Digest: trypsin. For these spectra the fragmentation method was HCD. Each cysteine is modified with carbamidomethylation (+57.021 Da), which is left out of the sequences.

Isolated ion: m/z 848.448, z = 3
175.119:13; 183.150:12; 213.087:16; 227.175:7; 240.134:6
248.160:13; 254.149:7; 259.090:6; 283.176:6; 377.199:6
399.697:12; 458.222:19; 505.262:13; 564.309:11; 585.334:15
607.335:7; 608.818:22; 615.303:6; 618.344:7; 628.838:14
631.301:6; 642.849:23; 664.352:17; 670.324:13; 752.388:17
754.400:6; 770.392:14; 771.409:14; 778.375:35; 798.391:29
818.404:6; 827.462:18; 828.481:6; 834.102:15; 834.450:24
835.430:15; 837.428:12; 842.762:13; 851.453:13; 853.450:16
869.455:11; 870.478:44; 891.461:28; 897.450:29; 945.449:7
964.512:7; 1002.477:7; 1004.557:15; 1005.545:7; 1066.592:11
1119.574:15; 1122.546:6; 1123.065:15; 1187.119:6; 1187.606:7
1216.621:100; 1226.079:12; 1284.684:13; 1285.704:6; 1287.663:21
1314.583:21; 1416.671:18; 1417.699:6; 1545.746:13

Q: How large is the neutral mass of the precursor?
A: From (m/z − 1.00728) × 3 we get 2542.322 Da.

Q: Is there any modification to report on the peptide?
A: The answer is yes: carbamylation on the N-terminus.

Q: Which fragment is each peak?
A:
y2: 248.160
y3: 377.199
y4: 505.262
y5: 618.344
y6: 778.375
y7: 891.461
y8: 1004.557
y9: 1119.574
y10: 1216.621
y10++: 608.818
y11: 1287.663
y13: 1545.746
y14++: 837.428
y19++: 1122.546
b5: 585.334
b6: 771.409
b7: 870.478
b9++: 564.309
b10++: 628.838
b11++: 664.352
b13++: 770.392
b2-NH3: 283.176
b6-NH3: 754.400
b7-NH3: 853.450
p-NH3+++: 842.762
int. PD: 213.087
int. IL: 227.175
int. EE: 259.090
int. KEEA: 458.222

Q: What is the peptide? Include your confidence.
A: [Carbamyl]-KKGLDWVKEEAPDILCLQETK 99%